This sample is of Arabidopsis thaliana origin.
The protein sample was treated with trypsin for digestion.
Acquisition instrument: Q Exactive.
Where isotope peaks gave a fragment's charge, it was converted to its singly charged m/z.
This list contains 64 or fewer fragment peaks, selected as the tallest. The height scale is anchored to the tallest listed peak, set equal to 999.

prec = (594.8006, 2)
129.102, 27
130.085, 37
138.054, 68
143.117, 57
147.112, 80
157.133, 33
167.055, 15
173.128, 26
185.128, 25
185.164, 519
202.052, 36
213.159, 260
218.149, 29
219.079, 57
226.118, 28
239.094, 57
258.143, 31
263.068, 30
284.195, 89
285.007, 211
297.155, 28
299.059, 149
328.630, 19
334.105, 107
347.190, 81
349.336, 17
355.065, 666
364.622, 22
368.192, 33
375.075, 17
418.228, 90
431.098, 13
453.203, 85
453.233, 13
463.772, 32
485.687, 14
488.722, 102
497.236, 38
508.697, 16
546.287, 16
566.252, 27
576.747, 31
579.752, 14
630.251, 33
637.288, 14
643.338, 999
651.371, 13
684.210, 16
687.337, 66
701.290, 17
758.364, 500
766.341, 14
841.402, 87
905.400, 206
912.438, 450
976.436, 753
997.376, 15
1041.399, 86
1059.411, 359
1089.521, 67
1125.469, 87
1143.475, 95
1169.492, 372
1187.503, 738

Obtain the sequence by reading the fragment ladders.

The precursor has m/z 594.8006 and charge 2+, which gives a neutral mass of 1187.587 Da.

y ladder as read from the C-terminus, with water plus a proton (19.018) as the base:
y1 147.112: +128.094 = K
y3 347.190: +200.078 = a mass that would fit A + E, or C + P
y4 418.228: +71.038 = A
y5 546.287: +128.059 = Q
y6 643.338: +97.051 = P
y7 758.364: +115.026 = D
y8 905.400: +147.036 = M(+15.99)
y9 976.436: +71.036 = A
y10 1089.521: +113.085 = L/I
Going from the last y ion to the whole peptide (MH+): 99.07 = V

b series, read from the N-terminus, starting from a proton (1.007):
b2 213.159: +212.152 = a mass that would fit L/I + V
b3 284.195: +71.036 = A

What the steps support is VLAM[+15.9949]DPQA(200.078 Da)K; they leave the rest open. Mass does not tell L from I, so L stands for either.

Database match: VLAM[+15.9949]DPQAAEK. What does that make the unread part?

Gap 200.078 -> AE (200.080)
Total: 1187.586 Da calculated, 1187.587 Da from the precursor.

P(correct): 99%
Assigned peaks:
m/z 147.112: y1
m/z 347.190: y3
m/z 418.228: y4
m/z 546.287: y5
m/z 643.338: y6
m/z 758.364: y7
m/z 905.400: y8
m/z 453.203: y8 2+
m/z 976.436: y9
m/z 488.722: y9 2+
m/z 1089.521: y10
m/z 213.159: b2
m/z 284.195: b3
m/z 129.102: y1-H2O
m/z 130.085: y1-NH3
m/z 258.143: y2-H2O
m/z 841.402: y8-CH4SO
m/z 912.438: y9-CH4SO
m/z 185.164: a2
m/z 157.133: LA-CO internal
m/z 185.128: LA internal
m/z 219.079: AM[+15.9949] internal
m/z 226.118: PQ internal
m/z 263.068: M[+15.9949]D internal
m/z 297.155: PQA internal
m/z 334.105: AM[+15.9949]D internal
m/z 368.192: PQAA internal
m/z 497.236: PQAAE internal